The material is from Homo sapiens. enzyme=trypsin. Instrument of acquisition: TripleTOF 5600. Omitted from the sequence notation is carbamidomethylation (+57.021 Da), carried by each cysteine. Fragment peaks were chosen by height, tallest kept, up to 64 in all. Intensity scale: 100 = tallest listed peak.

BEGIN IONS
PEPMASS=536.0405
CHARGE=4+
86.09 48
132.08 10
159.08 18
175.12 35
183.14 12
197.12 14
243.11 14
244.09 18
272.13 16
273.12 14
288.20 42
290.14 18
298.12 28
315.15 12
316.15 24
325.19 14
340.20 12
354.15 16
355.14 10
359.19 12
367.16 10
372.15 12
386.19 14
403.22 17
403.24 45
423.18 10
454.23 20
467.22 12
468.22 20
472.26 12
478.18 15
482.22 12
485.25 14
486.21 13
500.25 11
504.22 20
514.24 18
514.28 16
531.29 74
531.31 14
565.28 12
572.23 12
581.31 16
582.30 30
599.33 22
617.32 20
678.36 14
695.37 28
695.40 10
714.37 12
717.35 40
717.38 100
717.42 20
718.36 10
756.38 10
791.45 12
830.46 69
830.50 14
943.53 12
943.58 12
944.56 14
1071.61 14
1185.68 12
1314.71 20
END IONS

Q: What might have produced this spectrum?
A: TSTVDLPIENQLLWQIDR
Probability: 99%

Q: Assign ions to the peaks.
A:
| m/z | ion |
|---|---|
| 272.13 | b3-18 |
| 273.12 | y2-17 |
| 290.14 | y2 |
| 359.19 | y5^2 |
| 372.15 | internal ENQ |
| 403.24 | y3 |
| 454.23 | internal PIEN |
| 504.22 | b5 |
| 531.29 | y4 |
| 617.32 | b6 |
| 714.37 | b7 |
| 717.38 | y5 |
| 830.46 | y6 |
| 943.53 | y7 |
| 1071.61 | y8 |

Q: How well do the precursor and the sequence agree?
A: The deviation from the calculated m/z of 536.0364 is +7.7 ppm.

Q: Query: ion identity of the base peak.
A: The signal at m/z 717.38 corresponds to y5, namely the last 5 residues (WQIDR), charge 1+.

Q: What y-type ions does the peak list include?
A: y2, y3, y4, y5, y6, y7 and y8.

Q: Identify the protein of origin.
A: Heat shock 70 kDa protein 4 (HSPA4, P34932), residues 574 to 591.